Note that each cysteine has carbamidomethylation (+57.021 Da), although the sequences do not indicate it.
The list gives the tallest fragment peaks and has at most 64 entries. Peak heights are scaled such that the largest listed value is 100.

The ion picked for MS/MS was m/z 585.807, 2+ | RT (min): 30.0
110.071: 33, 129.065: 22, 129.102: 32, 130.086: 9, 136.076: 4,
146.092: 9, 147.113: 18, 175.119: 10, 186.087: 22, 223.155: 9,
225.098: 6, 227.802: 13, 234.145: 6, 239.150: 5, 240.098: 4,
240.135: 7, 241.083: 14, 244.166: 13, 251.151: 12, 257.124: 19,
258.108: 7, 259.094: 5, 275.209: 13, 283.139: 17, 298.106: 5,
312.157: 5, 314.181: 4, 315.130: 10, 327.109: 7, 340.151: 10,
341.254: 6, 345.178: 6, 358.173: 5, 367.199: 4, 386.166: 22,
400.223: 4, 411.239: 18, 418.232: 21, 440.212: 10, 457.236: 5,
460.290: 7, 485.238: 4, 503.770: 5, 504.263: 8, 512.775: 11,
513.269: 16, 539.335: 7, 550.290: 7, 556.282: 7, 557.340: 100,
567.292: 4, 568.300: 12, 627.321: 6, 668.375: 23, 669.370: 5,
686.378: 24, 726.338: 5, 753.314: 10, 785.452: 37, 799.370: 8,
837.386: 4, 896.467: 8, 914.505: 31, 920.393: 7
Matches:
- AGQEVEPGQKK (prob. 99%)
Modified residues: none
Elemental formula: C49H83N15O18
Bonds covered: 9 of 10
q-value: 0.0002
Protein match: Protein RRP5 homolog (Pdcd11, Q6NS46)
Protein positions: 882-892
Measured neutral mass: 1169.599 Da
Residues the ladder does not order: G8-Q9
Marked peaks:
147.113 → y1
275.209 → y2
460.290 → y4
557.340 → y5
686.378 → y6
785.452 → y7
914.505 → y8
550.290 → y10^2+
129.065 → b2
257.124 → b3
386.166 → b4
485.238 → b5
129.102 → y1-H2O
130.086 → y1-NH3
668.375 → y6-H2O
896.467 → y8-H2O
512.775 → y9-H2O^2+
513.269 → y9-NH3^2+
240.098 → b3-NH3
358.173 → a4
186.087 → internal-GQ
258.108 → internal-QE
283.139 → internal-PGQ
314.181 → internal-GQK
315.130 → internal-GQE

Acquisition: The specimen is from Mus musculus. The digest was prepared with trypsin. MS/MS on Orbitrap Exploris 480, fragmentation by HCD.